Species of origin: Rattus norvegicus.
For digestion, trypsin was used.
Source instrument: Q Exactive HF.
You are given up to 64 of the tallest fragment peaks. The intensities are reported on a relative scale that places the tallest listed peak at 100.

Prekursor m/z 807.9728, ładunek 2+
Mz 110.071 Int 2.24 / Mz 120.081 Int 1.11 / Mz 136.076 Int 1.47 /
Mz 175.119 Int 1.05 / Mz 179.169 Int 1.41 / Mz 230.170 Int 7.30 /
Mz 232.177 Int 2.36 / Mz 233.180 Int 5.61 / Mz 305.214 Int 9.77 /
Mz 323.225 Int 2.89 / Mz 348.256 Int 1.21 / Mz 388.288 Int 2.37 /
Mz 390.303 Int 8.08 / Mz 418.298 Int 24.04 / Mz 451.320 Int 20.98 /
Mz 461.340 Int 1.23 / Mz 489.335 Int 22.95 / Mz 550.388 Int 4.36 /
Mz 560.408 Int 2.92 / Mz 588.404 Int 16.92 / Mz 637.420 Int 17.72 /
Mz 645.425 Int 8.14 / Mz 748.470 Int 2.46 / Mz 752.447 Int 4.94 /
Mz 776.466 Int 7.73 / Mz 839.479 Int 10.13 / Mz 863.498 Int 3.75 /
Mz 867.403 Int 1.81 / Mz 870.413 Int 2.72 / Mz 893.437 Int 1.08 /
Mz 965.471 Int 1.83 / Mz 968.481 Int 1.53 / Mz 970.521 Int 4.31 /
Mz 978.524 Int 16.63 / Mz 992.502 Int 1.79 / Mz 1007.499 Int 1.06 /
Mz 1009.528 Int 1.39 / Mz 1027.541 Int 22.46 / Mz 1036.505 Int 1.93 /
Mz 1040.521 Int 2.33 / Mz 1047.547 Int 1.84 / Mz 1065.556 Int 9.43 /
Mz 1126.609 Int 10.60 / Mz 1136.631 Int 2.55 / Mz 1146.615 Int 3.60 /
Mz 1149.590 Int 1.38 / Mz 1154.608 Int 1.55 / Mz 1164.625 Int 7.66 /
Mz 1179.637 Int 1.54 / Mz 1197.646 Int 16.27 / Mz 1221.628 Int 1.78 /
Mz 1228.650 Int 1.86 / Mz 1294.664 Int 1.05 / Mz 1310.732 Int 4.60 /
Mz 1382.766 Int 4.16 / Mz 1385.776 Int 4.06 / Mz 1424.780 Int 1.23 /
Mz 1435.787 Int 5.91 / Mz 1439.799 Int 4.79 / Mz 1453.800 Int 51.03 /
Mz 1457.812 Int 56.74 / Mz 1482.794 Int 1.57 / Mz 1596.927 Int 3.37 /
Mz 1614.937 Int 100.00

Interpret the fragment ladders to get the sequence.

A neutral mass of 1613.931 Da follows from the precursor at m/z 807.9728 with charge 2+.

From a start of water plus a proton (19.018), the y ions read from the C-terminal end:
y1 451.320: +432.302 = K(+304.21)
y2 550.388: +99.068 = V
y3 637.420: +87.032 = S
y4 752.447: +115.027 = D
y5 839.479: +87.032 = S
y6 970.521: +131.042 = M
y7 1027.541: +57.020 = G
y8 1126.609: +99.068 = V
y9 1197.646: +71.037 = A
From the final y ion to the whole peptide (MH+): 417.29 = L/I with the terminal +304.21

b fragments, read from the N-terminus, starting with one proton (1.007):
b1 418.298: +417.291 = L/I with the terminal +304.21
b2 489.335: +71.037 = A
b3 588.404: +99.069 = V
b4 645.425: +57.021 = G
b5 776.466: +131.041 = M
b6 863.498: +87.032 = S
b7 978.524: +115.026 = D
b8 1065.556: +87.032 = S
b9 1164.625: +99.069 = V
Delta (MH+ - H2O - last b): 432.30 = K(+304.21)

The sequence assigned to this spectrum is (+304.21)-LAVGMSDSVK(+304.21), and its computed mass is 1613.931 Da. These steps cannot tell L from I.

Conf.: 99%
What each peak is:
  305.21 whole tag
  390.30 a1
  418.30 b1
  451.32 y1
  461.34 a2
  489.34 b2
  550.39 y2
  560.41 a3
  588.40 b3
  637.42 y3
  645.43 b4
  748.47 a5
  752.45 y4
  776.47 b5
  839.48 y5
  863.50 b6
  970.52 y6
  978.52 b7
  1009.53 y7-H2O
  1027.54 y7
  1047.55 b8-H2O
  1065.56 b8
  1126.61 y8
  1136.63 a9
  1146.62 b9-H2O
  1164.63 b9
  1179.64 y9-H2O
  1197.65 y9
  1614.94 prec